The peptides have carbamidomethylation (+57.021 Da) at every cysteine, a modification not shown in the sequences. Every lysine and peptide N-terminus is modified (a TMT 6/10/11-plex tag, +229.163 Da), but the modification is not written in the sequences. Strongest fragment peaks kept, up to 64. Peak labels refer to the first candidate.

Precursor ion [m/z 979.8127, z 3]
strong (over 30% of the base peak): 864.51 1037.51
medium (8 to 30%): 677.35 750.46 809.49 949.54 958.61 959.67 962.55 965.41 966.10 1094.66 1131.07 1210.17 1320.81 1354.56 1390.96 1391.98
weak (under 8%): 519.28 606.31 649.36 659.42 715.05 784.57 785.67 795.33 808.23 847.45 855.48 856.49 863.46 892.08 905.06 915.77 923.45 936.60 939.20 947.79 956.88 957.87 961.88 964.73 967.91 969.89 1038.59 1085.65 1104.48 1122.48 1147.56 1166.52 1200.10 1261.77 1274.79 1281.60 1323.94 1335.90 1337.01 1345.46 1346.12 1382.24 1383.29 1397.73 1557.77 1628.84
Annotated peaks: y4 750.46, y5 864.51, y9 1320.81, y17++ 1131.07, y18++ 1166.52, y19++ 1210.17, y20++ 1274.79, b2 519.28, b3 606.31, b4 677.35, b9 1147.56, b12++ 809.49, b14++ 923.45, b16++ 1037.51, b17++ 1094.66, b19++ 1200.10, b20++ 1281.60, y5-NH3 847.45, y6-NH3 962.55, b4-H2O 659.42
Rank 1: CESAPGCGVWQRPMIDNPNYK
Est. probability: 99%
Modified residues: only the fixed ones
Elemental formula: C121[13C]8H199N33[15N]2O37S3
Monoisotopic mass: 2936.4137 Da
Precursor mass error: +0.9 ppm
Share of listed intensity explained: 51%
Order taken from the database: P5-V9, W10-R12, P13-M14, I15-D16, P18-N19

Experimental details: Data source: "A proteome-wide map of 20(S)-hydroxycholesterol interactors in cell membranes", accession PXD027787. The biological source of the sample is Mus musculus. The sample: strain: NIH3T3; material: cell lysate; extract: biotinylated 20(S)-hydroxycholesterol probe pulldown; method: TMT6plex labelling, real-time search. The protein sample was treated with trypsin for digestion. Fragment ions were generated by CID. Fragment m/z values are accurate only to about 0.5.